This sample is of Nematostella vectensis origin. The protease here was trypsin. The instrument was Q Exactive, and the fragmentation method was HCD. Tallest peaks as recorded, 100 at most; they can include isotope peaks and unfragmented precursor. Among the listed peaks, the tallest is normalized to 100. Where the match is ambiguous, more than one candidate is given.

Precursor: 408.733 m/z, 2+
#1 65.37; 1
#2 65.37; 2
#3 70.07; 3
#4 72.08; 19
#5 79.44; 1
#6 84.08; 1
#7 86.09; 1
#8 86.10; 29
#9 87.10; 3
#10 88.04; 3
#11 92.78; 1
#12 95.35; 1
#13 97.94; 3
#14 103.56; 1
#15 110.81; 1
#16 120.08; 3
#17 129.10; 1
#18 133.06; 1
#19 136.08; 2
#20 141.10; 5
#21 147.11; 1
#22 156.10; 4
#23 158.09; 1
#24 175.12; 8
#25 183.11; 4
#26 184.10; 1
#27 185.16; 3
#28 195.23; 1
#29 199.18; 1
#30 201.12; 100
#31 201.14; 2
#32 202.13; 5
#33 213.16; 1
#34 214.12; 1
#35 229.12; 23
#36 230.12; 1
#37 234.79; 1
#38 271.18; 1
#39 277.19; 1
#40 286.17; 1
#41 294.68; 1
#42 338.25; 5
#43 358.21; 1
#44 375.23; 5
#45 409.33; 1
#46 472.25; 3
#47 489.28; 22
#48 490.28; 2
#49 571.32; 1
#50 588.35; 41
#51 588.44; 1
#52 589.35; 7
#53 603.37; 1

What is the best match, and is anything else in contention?
DIVNSLR [0.95]

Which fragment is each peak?
imm. V at 72.08, imm. L/I at 86.10, imm. L/I isotope at 87.10, a1 at 88.04, y1-NH3 at 158.09, y1 at 175.12, IV-CO internal at 185.16, a2 at 201.12, a2 isotope at 202.13, IV internal at 213.16, VN internal at 214.12, b2 at 229.12, b2 isotope at 230.12, y2-NH3 at 271.18, y5-NH3 2+ at 286.17, y5 2+ at 294.68, y3-NH3 at 358.21, y3 at 375.23, y4-NH3 at 472.25, y4 at 489.28, y4 isotope at 490.28, y5-NH3 at 571.32, y5 at 588.35, y5 isotope at 589.35

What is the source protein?
F-actin-capping protein subunit beta (capZ beta, I2G9C9), residues 238 to 244 (not unique: other genes encoding it, 1).